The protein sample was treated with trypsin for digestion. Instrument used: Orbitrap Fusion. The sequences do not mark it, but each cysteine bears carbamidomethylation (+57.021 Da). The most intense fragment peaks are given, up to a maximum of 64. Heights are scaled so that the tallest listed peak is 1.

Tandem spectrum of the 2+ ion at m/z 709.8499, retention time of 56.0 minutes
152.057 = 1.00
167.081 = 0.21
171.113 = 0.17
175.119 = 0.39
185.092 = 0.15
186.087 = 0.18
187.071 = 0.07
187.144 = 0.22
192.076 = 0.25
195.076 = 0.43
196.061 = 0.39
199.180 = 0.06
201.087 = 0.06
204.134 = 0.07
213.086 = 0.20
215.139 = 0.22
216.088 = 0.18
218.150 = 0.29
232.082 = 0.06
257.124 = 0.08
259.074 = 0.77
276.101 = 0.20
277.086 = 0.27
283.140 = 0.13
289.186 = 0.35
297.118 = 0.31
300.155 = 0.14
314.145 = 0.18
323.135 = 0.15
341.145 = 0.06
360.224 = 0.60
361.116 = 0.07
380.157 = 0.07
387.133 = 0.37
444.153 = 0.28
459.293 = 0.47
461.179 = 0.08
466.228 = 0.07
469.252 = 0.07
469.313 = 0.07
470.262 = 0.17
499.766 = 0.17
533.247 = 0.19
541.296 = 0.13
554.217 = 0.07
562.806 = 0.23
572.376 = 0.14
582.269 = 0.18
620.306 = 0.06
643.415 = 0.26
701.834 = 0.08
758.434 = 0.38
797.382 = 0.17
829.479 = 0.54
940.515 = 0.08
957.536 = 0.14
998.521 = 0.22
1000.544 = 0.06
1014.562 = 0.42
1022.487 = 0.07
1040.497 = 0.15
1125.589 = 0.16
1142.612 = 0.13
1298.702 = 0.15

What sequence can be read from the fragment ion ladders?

In neutral form, the 2+ precursor at m/z 709.8499 has a mass of 1417.685 Da.

y-ion ladder, read starting at the C-terminus, from H2O plus a proton (19.018):
y2 218.150: +199.132 = a gap that could be A + K
y3 289.186: +71.036 = A
y4 360.224: +71.038 = A
y5 459.293: +99.069 = V
y6 572.376: +113.083 = L/I
y7 643.415: +71.039 = A
y8 758.434: +115.019 = D
y9 829.479: +71.045 = A
y10 957.536: +128.057 = Q
y11 1014.562: +57.026 = G
y12 1142.612: +128.050 = Q
Remaining mass between the last y ion and MH+: 276.08 = a gap that could be E + M(+15.99)

What the steps support is {276.08}QGQADALVAA{199.132}; they leave the rest open. Leu and Ile weigh the same, so both are written L.

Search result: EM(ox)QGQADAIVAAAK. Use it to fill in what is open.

- EM(ox): calculated 276.078, observed 276.08
- AK: calculated 199.132, observed 199.132
Peptide mass: 1417.687 Da (calculated).

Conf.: near certain, 99%
Labelled peaks: 259.074: b2-H2O, 360.224: y4, 829.479: y9, 459.293: y5, 1014.562: y11, 758.434: y8, 387.133: b3-H2O, 289.186: y3, 218.150: y2, 444.153: b4-H2O, 277.086: b2, 643.415: y7, 562.806: y12-H2O++, 213.086: b2-CH4SO, 276.101: internal-M(ox)Q, 186.087: internal-QG, 314.145: internal-QGQ, 171.113: internal-VA, 470.262: y10-H2O++, 1125.589: y12-NH3, 572.376: y6, 957.536: y10, 300.155: internal-DAI, 1142.612: y12, 940.515: y10-NH3, 461.179: internal-M(ox)QGQ, 257.124: internal-GQA, 187.071: internal-AD, 341.145: b3-CH4SO